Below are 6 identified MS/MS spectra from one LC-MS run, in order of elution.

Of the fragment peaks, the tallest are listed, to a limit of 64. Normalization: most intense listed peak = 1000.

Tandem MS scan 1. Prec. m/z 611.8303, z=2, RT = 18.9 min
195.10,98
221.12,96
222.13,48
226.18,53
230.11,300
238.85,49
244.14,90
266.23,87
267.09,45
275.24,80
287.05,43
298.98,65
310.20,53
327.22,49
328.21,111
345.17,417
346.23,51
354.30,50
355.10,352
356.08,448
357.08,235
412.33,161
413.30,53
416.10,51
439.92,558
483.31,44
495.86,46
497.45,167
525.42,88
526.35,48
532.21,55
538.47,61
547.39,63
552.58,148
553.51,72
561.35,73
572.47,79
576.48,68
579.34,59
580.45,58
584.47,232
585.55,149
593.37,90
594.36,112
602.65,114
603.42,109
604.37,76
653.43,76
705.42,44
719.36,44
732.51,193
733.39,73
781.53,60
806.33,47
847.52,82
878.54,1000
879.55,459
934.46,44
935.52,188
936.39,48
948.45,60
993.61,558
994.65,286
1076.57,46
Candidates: {"TQDPQQIHKK": "almost certain"}
PTMs: none; Error: -0.4 ppm; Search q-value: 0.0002
Explained peaks: 878.54 = y7 | 439.92 = y7^2 | 993.61 = y8 | 879.55 = y7+i | 345.17 = b3 | 230.11 = b2 | 994.65 = y8+i | 497.45 = y8^2 | 412.33 = y3 | 602.65 = precursor-H2O^2 | 328.21 = b3-NH3 | 525.42 = y4 | 275.24 = y2 | 653.43 = y5 | 561.35 = y9^2 | 781.53 = y6 | 948.45 = b8 | 413.30 = y3+i | 1076.57 = b9

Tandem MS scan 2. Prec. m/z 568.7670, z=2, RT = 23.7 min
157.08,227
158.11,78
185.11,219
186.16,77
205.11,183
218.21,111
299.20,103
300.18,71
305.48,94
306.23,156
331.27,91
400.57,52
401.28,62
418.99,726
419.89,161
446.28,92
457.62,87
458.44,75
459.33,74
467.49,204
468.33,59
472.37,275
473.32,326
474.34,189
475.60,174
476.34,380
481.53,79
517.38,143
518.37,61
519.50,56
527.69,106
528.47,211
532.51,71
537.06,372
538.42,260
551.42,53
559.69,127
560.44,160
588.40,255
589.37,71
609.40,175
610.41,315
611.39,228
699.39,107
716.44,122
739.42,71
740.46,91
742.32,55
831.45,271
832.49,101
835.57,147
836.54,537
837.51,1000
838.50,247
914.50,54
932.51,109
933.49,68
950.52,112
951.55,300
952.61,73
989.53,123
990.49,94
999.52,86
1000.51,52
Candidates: {"M[Oxidation]GTDQAADLAK": "almost certain"}
PTMs: oxidation on M1; Error: +1.3 ppm; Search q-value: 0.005
Explained peaks: 831.45 = y8 | 588.40 = y6 | 205.11 = b2 | 306.23 = b3 | 517.38 = y5 | 559.69 = precursor-H2O^2 | 989.53 = y10 | 716.44 = y7 | 218.21 = y2 | 932.51 = y9 | 699.39 = y7-NH3 | 832.49 = y8+i | 446.28 = y4 | 331.27 = y3 | 589.37 = y6+i | 933.49 = y9+i | 518.37 = y5+i | 914.50 = y9-H2O

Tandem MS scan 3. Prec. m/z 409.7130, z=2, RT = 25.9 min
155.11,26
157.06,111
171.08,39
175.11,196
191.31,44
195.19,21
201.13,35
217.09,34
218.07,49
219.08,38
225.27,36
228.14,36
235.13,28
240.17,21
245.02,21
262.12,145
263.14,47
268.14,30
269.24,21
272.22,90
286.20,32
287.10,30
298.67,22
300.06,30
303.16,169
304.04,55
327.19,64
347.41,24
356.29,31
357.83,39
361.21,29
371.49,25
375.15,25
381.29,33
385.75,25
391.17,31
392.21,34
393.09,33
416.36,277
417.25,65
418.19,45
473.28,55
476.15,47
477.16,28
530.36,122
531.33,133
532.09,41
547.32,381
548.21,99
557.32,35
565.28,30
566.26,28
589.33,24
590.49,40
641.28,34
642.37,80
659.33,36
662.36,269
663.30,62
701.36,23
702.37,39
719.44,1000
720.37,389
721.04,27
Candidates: {"VGDMLQR": "almost certain"}
PTMs: none; Error: -0.2 ppm; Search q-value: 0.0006
Explained peaks: 719.44 = y6 | 720.37 = y6+i | 547.32 = y4 | 416.36 = y3 | 662.36 = y5 | 175.11 = y1 | 303.16 = y2 | 530.36 = y4-NH3 | 157.06 = b2 | 548.21 = y4+i | 272.22 = b3 | 417.25 = y3+i | 663.30 = y5+i | 702.37 = y6-NH3 | 286.20 = y2-NH3 | 701.36 = y6-H2O

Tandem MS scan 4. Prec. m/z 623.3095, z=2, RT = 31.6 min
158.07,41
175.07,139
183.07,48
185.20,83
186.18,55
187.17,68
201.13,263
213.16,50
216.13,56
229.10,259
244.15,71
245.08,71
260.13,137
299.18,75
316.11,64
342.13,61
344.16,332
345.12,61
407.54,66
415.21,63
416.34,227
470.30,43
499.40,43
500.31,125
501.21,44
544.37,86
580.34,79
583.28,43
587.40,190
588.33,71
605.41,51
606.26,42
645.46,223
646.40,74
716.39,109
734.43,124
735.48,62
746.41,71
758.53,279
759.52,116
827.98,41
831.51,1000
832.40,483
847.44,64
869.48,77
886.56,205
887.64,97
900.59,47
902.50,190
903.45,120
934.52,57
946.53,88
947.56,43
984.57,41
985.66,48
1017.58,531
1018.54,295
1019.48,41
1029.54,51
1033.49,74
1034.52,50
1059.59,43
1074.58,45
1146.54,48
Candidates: {"VEDAPFSPIDR": "almost certain"}
PTMs: none; Error: +0.6 ppm; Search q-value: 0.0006
Explained peaks: 831.51 = y7 | 1017.58 = y9 | 832.40 = y7+i | 344.16 = b3 | 1018.54 = y9+i | 201.13 = a2 | 229.10 = b2 | 416.34 = y7^2 | 902.50 = y8 | 587.40 = y5 | 175.07 = y1 | 500.31 = y4 | 734.43 = y6 | 903.45 = y8+i | 716.39 = y6-H2O | 588.33 = y5+i | 746.41 = b7 | 316.11 = a3 | 415.21 = b4 | 735.48 = y6+i | 1146.54 = y10 | 501.21 = y4+i | 158.07 = y1-NH3

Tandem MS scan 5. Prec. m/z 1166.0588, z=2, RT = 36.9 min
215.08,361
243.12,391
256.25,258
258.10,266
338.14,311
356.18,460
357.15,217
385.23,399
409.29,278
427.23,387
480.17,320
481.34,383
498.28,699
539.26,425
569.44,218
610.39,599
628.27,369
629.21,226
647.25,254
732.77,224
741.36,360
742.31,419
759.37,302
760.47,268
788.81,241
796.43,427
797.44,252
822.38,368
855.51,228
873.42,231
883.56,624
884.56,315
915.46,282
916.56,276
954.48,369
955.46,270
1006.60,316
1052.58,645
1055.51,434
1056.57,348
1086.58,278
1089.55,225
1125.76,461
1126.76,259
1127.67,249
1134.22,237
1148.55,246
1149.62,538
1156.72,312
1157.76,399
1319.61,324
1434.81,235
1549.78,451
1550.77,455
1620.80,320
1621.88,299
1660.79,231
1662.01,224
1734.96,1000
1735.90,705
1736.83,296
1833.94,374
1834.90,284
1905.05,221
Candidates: {"ELLAAVNADDYTTASWATYQK": "almost certain"}
PTMs: none; Error: -1.5 ppm; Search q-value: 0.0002
Explained peaks: 1734.96 = y15 | 1735.90 = y15+i | 498.28 = b5 | 883.56 = y7 | 610.39 = y5 | 356.18 = b3 | 1550.77 = y13+i | 1549.78 = y13 | 1055.51 = y9 | 796.43 = y6 | 539.26 = y4 | 243.12 = b2 | 427.23 = b4 | 1833.94 = y16 | 954.48 = y8 | 215.08 = a2 | 1056.57 = y9+i | 1319.61 = y11 | 1620.80 = y14 | 884.56 = y7+i | 338.14 = b3-H2O | 1621.88 = y14+i | 1834.90 = y16+i | 409.29 = b4-H2O | 955.46 = y8+i | 258.10 = y2-NH3 | 797.44 = y6+i | 1434.81 = y12 | 1905.05 = y17 | 569.44 = a6

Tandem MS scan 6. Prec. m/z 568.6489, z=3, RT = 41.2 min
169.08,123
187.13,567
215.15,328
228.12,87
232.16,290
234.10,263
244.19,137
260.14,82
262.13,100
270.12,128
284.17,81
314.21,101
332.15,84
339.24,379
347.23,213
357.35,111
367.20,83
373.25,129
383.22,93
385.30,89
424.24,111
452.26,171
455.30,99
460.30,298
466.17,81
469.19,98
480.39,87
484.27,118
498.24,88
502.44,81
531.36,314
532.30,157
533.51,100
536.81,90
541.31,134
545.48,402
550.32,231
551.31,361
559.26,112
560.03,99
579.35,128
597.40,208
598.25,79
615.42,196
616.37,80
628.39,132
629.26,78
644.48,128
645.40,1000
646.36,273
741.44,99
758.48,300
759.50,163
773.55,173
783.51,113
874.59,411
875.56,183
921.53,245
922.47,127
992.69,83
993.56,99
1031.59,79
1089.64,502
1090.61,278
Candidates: {"TLVSTLPAYLNALDGR": "almost certain"}
PTMs: none; Error: -0.3 ppm; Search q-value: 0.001
Explained peaks: 645.40 = y6 | 187.13 = a2 | 1089.64 = y10 | 545.48 = y10^2 | 215.15 = b2 | 531.36 = y5 | 758.48 = y7 | 460.30 = y4 | 232.16 = y2 | 1090.61 = y10+i | 646.36 = y6+i | 921.53 = y8 | 347.23 = y3 | 597.40 = b6-H2O | 615.42 = b6 | 759.50 = y7+i | 628.39 = y6-NH3 | 373.25 = a4 | 922.47 = y8+i | 783.51 = b8 | 314.21 = b3 | 741.44 = y7-NH3 | 383.22 = b4-H2O or b8-H2O^2 | 992.69 = y9 | 502.44 = b5 | 616.37 = b6+i | 598.25 = b6-H2O+i | 1031.59 = a10

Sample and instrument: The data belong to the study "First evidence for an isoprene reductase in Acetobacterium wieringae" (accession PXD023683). An anaerobic enrichment culture dominated by Acetobacterium wieringae (with a minor Comamonas sp.) was grown on H2/bicarbonate with or without isoprene to find proteins involved in isoprene reduction to methylbutene. Label-free comparative metaproteomics of replicate cultures from both conditions was combined with metagenome-assembled genomes. For digestion, trypsin was used. For these measurements the instrument was Orbitrap Fusion Lumos and fragmentation was done by HCD. The fragment scans are low resolution (about ±0.5 m/z).